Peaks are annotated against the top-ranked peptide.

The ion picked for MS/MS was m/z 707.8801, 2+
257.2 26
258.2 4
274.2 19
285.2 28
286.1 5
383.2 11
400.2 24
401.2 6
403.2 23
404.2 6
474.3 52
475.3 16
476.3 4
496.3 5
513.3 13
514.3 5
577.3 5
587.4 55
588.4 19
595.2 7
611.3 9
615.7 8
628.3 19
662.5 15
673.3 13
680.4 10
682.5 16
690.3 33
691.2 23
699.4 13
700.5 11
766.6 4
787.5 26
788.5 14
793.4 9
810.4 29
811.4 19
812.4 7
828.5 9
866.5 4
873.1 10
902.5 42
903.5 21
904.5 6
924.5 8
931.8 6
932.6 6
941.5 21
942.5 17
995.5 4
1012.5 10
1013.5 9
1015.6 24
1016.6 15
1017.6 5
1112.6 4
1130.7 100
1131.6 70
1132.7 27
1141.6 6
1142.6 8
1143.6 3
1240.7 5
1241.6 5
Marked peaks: 257.2 [a2+ or y2-NH3+]; 274.2 [y2+]; 285.2 [b2+]; 383.2 [b3-NH3+]; 400.2 [b3+]; 401.2 [b3+ 13C]; 403.2 [y3+]; 404.2 [y3+ 13C]; 474.3 [y4+]; 475.3 [y4+ 13C]; 496.3 [b4-NH3+]; 513.3 [b4+]; 514.3 [b4+ 13C]; 587.4 [y5+]; 588.4 [y5+ 13C]; 611.3 [b5-NH3+]; 628.3 [b5+]; 682.5 [y6-H2O+]; 700.5 [y6+]; 787.5 [y7+]; 788.5 [y7+ 13C]; 810.4 [b7-H2O+]; 828.5 [b7+]; 902.5 [y8+]; 903.5 [y8+ 13C]; 924.5 [b8-NH3+]; 941.5 [b8+]; 995.5 [b9-NH3+]; 1012.5 [b9+]; 1015.6 [y9+]; 1016.6 [y9+ 13C]; 1112.6 [y10-H2O+]; 1130.7 [y10+]; 1131.6 [y10+ 13C]; 1141.6 [b10+]; 1240.7 [b11+]; 1241.6 [b11+ 13C]
Peptide call: (+57.02)-NLDLDSIIAEVR
Match probability: 0.50
Measured neutral mass: 1413.746 Da

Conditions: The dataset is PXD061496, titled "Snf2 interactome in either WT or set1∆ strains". This sample is of Saccharomyces cerevisiae origin. Sample conditions: material: Snf2-GFP affinity purification; extract: GFP nanobody pull-down, in-gel trypsin digest. Proteins were proteolysed with trypsin. Acquired on Orbitrap Fusion. Fragments were measured at unit resolution, so match them within 0.5 m/z.